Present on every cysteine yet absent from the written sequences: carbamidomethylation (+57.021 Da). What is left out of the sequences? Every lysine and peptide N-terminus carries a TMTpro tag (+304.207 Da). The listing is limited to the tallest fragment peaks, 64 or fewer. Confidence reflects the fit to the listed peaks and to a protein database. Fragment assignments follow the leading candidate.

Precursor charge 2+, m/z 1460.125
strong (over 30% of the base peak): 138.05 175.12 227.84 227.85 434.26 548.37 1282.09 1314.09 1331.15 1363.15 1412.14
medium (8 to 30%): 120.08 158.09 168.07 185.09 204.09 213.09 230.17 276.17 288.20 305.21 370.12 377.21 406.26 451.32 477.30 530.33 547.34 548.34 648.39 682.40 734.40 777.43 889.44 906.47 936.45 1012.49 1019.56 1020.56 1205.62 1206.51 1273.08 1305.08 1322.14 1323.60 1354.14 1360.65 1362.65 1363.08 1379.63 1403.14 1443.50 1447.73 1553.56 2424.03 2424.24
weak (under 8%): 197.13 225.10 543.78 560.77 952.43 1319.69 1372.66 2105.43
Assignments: 175.12 y1, 276.17 y2, 377.21 y3, 952.43 y8, 434.26 b1, 547.34 b2, 648.39 b3, 777.43 b4, 906.47 b5, 1019.56 b6, 1205.62 b8, 1447.73 b10, 158.09 y1-NH3, 406.26 a1, 305.21 tag ion
Assignment: ELTEELGELEAS(+79.97)S(+79.97)DEEAM(+15.99)VTTR (0.98)
Elemental formula: C107[13C]7H190N26[15N]2O54P2S; Calculated mass: 2918.2354 Da; Intensity explained: 20%; Backbone bonds with an ion: 12 of 21; Protein match: Isoform 5 of Ankyrin-2 (ANK2, Q01484-7); Organism: Homo sapiens; Observed mass: 2918.235 Da

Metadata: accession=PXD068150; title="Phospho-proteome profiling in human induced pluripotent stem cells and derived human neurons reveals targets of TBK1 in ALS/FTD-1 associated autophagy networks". Sample from Homo sapiens. Cell pellets lysed in guanidine HCl, reduced, alkylated, LysC/trypsin digested, TMTpro 18-plex labelled and pooled; TiO2 phosphopeptide enrichment with flow-through kept; high-pH reversed-phase fractionation; Orbitrap LC-MS/MS with HCD MS2. Sample details: method: TMTpro 18-plex, Orbitrap HCD MS2. Digestion protease: trypsin. The experiment used HCD for fragmentation.